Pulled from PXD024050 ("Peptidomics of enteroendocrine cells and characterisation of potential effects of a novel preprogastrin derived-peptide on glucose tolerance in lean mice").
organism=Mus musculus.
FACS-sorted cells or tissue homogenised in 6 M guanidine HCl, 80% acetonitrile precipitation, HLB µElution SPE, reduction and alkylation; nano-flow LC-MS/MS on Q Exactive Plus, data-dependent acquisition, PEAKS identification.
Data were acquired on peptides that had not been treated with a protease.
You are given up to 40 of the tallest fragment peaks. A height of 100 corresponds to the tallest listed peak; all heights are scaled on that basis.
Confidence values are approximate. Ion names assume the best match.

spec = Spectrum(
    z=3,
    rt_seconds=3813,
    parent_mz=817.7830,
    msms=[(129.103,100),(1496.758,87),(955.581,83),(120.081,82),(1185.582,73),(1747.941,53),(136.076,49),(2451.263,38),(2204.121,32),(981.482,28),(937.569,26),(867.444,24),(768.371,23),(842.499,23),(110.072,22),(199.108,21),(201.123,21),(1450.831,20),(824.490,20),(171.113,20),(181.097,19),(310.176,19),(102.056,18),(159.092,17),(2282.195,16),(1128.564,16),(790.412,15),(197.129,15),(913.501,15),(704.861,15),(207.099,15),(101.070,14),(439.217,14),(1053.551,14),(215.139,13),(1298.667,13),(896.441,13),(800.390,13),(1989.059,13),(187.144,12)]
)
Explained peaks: Imm-E (102.056) | Imm-F (120.081) | y(1)-H2O (129.103) | Imm-Y (136.076) | int(LG) (171.113) | int(PT-H2O) (181.097) | int(TI-CO) (187.144) | int(TI-H2O) (197.129) | int(PT) (199.108) | int(VT) (201.123) | int(TI) (215.139) | y(2) (310.176) | y(3) (439.217) | y(6) (768.371) | b(8)-H2O (824.490) | b(8) (842.499) | y(7) (867.444) | b(9)-H2O (937.569) | b(9) (955.581) | y(8) (981.482) | y(9) (1128.564) | y(10) (1185.582) | y(11) (1298.667) | y(13) (1496.758)
Best hit: KLGEIVTTIPTIGFNVETVEYK [0.90]
PTMs: none; Calculated mass: 2450.3308 Da; Bonds covered: 10 of 21; Precursor neutral mass: 2450.327 Da; Stretches of unproven order: K1-T8, P10-T11, E17-V19, Y21-K22